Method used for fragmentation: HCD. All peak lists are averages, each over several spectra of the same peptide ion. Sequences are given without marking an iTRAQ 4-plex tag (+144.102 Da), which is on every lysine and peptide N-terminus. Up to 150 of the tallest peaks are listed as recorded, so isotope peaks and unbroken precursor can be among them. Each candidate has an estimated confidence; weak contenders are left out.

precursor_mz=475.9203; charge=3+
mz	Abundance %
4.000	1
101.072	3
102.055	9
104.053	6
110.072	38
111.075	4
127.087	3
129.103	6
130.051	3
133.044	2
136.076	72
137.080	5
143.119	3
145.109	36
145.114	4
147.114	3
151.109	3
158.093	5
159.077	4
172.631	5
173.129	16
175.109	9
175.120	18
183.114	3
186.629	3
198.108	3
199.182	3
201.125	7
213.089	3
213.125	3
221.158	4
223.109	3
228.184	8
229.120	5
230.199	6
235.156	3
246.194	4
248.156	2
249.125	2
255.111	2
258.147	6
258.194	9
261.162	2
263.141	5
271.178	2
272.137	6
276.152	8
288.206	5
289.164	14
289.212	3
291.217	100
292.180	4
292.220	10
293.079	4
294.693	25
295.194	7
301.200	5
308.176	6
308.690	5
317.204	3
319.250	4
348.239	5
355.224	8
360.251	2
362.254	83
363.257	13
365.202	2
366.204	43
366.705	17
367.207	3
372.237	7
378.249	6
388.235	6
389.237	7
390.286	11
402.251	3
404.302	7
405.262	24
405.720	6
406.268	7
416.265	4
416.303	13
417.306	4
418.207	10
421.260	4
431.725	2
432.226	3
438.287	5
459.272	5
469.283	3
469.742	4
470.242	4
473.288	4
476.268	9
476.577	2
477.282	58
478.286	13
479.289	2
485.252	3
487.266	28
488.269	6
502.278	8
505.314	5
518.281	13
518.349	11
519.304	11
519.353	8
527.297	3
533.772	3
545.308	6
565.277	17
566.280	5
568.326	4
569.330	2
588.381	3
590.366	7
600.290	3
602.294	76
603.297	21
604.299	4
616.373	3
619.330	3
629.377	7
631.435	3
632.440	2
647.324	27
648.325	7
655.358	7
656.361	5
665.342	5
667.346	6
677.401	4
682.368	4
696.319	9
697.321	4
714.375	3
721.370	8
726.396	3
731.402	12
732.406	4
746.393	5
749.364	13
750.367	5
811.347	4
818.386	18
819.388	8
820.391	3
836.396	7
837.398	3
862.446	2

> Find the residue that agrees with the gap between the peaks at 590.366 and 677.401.
The difference is 87.035, which corresponds to serine (S), residue mass 87.032.

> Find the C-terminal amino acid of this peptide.
Lysine (K).

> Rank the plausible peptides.
LNDDFSIDAK
Confidence: near certain

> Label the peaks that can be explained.
whole tag (145.109) | a1 (230.199) | b1 (258.194) | y1 (291.217) | y1 iso1 (292.220) | y2 (362.254) | y2 iso1 (363.257) | b2 (372.237) | a3 (459.272) | b3 (487.266) | b3 iso1 (488.269) | y4 (590.366) | b4 (602.294) | b4 iso1 (603.297) | b4 iso2 (604.299) | y5 (677.401) | a5 (721.370) | b5 (749.364) | b5 iso1 (750.367) | b6-H2O (818.386) | b6-H2O iso1 (819.388) | b6-H2O iso2 (820.391) | b6 (836.396) | b6 iso1 (837.398)

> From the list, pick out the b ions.
b1, b2, b3, b4, b5 and b6.

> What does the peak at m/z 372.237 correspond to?
The peak at m/z 372.237 is b2: the first 2 residues (LN), charge 1+.

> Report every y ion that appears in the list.
y1, y2, y4 and y5.